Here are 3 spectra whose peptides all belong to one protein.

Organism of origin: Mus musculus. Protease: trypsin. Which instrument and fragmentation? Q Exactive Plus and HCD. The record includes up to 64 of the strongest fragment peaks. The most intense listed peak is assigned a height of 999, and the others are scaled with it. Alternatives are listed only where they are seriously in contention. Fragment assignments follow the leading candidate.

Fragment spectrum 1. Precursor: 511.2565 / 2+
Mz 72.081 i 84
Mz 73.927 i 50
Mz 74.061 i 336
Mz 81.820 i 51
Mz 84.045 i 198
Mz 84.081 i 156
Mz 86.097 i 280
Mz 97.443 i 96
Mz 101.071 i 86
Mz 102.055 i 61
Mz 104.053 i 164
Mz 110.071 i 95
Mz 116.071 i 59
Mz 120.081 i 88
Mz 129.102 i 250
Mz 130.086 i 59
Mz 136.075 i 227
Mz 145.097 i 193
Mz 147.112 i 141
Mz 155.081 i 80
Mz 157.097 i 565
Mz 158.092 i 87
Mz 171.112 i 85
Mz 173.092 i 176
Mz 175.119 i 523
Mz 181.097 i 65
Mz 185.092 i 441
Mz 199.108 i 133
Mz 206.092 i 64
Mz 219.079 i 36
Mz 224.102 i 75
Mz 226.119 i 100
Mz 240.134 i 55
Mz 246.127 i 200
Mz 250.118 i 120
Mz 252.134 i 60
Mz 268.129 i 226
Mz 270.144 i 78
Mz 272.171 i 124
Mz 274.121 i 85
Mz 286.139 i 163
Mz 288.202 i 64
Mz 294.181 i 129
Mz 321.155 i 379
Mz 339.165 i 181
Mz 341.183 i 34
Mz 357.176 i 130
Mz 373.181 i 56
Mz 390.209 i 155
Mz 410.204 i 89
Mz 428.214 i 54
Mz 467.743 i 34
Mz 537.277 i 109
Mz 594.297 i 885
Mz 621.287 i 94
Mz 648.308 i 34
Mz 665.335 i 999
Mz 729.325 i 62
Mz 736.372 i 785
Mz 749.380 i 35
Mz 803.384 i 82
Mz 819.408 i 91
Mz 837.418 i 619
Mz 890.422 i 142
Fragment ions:
m/z 175.12: y1
m/z 390.21: y3
m/z 537.28: y4
m/z 594.30: y5
m/z 665.34: y6
m/z 736.37: y7
m/z 837.42: y8
m/z 467.74: y9^2
m/z 185.09: b2
m/z 286.14: b3
m/z 357.18: b4
m/z 428.21: b5
m/z 158.09: y1-17
m/z 373.18: y3-17
m/z 648.31: y6-17
m/z 819.41: y8-18
m/z 268.13: b3-18
m/z 339.17: b4-18
m/z 410.20: b5-18
m/z 157.10: a2
m/z 145.10: internal TA-28
m/z 155.08: internal TA-18
m/z 171.11: internal PT-28
m/z 173.09: internal TA
m/z 181.10: internal PT-18
m/z 199.11: internal PT
m/z 252.13: internal PTA-18
m/z 270.14: internal PTA
m/z 341.18: internal PTAA
m/z 74.06: imm T
m/z 84.05: imm Q-17
m/z 101.07: imm Q
m/z 120.08: imm F
Possible peptides:
1. SPTAAGFSQR: 0.99

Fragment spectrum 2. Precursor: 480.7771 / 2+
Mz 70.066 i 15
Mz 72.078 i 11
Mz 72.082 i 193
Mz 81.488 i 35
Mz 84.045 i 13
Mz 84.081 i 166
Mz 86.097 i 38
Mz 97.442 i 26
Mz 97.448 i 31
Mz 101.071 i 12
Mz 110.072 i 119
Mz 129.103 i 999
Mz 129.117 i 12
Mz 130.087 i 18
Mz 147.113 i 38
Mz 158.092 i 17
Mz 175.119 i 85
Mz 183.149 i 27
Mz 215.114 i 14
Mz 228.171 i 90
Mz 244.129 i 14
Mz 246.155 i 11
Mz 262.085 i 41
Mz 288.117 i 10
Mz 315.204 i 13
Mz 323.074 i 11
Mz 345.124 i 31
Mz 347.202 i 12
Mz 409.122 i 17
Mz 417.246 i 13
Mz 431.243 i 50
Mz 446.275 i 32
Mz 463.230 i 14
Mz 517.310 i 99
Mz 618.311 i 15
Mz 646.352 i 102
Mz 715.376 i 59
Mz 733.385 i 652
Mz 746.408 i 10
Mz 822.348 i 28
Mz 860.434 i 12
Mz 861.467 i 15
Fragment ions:
m/z 175.12: y1
m/z 246.16: y2
m/z 347.20: y3
m/z 446.28: y4
m/z 517.31: y5
m/z 646.35: y6
m/z 733.39: y7
m/z 431.24: y8^2
m/z 228.17: b2
m/z 315.20: b3
m/z 158.09: y1-17
m/z 715.38: y7-18
m/z 288.12: internal SEA
m/z 72.08: imm V
m/z 84.05: imm E-18
m/z 84.08: imm K-17
Possible peptides:
1. VKSEAVTAR: 0.99

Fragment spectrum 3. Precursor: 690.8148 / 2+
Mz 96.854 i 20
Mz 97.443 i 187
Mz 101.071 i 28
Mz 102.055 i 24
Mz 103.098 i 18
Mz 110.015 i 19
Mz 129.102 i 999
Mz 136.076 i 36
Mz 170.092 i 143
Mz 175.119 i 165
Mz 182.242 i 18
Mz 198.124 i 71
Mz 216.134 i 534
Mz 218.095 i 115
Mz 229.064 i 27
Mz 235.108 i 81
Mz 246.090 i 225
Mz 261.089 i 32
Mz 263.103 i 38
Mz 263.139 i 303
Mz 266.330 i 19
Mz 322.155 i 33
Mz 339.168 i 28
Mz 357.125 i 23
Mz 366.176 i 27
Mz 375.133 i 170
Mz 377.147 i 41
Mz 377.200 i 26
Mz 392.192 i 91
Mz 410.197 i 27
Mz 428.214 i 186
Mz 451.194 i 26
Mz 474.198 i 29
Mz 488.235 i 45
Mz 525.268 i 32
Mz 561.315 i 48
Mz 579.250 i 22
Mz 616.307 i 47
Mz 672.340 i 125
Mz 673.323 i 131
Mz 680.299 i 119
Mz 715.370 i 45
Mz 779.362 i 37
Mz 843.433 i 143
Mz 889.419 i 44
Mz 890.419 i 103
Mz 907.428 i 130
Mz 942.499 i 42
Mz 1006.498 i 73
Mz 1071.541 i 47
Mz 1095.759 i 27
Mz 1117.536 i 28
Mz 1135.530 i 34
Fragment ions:
m/z 175.12: y1
m/z 322.16: y2
m/z 451.19: y3
m/z 579.25: y4
m/z 680.30: y5
m/z 779.36: y6
m/z 907.43: y7
m/z 1006.50: y8
m/z 1135.53: y9
m/z 246.09: b2
m/z 375.13: b3
m/z 474.20: b4
m/z 616.31: y5-64
m/z 715.37: y6-64
m/z 843.43: y7-64
m/z 889.42: y7-18
m/z 890.42: y7-17
m/z 942.50: y8-64
m/z 1071.54: y9-64
m/z 1117.54: y9-18
m/z 229.06: b2-17
m/z 357.13: b3-18
m/z 218.10: a2
m/z 101.07: imm Q
m/z 102.06: imm E
Possible peptides:
1. NMEVQVTQEM(ox)R: 0.99

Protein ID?
C-Jun-amino-terminal kinase-interacting protein 3 (Mapk8ip3, Q9ESN9).

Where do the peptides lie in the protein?
NMEVQVTQEMR (317-327), VKSEAVTAR (487-495), SPTAAGFSQR (603-612).

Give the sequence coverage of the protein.
30 of 1337 residues (2%).